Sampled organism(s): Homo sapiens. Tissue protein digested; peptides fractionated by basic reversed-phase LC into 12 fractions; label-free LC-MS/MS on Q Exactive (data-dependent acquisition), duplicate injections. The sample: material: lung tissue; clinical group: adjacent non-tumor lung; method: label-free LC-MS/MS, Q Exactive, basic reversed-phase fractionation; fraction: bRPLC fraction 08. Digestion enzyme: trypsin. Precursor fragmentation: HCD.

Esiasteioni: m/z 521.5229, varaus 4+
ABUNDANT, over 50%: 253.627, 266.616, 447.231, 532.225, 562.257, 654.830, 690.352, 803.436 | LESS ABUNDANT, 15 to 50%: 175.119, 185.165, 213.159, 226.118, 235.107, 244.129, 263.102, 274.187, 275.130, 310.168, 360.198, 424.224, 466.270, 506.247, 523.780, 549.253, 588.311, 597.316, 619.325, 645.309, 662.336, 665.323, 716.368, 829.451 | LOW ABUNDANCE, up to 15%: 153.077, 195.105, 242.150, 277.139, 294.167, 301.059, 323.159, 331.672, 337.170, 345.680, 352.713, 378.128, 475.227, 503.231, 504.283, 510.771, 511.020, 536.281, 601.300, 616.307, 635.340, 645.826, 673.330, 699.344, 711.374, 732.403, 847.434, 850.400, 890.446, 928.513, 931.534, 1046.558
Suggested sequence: [Carbamyl]-HRPDLIDFDKLKDSNAR (almost certain, 99%)
PTMs: carbamylation on the N-terminus
Calculated mass: 2082.0607 Da
Error: +0.9 ppm
Share of listed intensity explained: 62%
Organism: Homo sapiens
Precursor neutral mass: 2082.062 Da
Order not shown by the fragments: H1-R2, P3-D4, N15-A16
Fragment ions:
m/z 153.077: a1
m/z 175.119: y1
m/z 235.107: internal DF-CO
m/z 244.129: internal DK
m/z 263.102: internal DF
m/z 266.616: b4-NH3^2+
m/z 275.130: b4^2+
m/z 323.159: b5-NH3^2+
m/z 331.672: b5^2+
m/z 337.170: b2
m/z 345.680: y6^2+
m/z 360.198: y3
m/z 378.128: internal DFD
m/z 447.231: y4
m/z 466.270: y8^2+
m/z 504.283: internal FDKL
m/z 523.780: y9^2+
m/z 532.225: b4-NH3
m/z 549.253: b4
m/z 562.257: y5
m/z 588.311: y10-H2O^2+
m/z 597.316: y10^2+
m/z 645.309: b5-NH3
m/z 645.826: y11-H2O^2+
m/z 654.830: y11^2+
m/z 662.336: b5
m/z 673.330: y6-NH3
m/z 690.352: y6
m/z 711.374: y12^2+
m/z 803.436: y7
m/z 890.446: b7
m/z 931.534: y8
m/z 1046.558: y9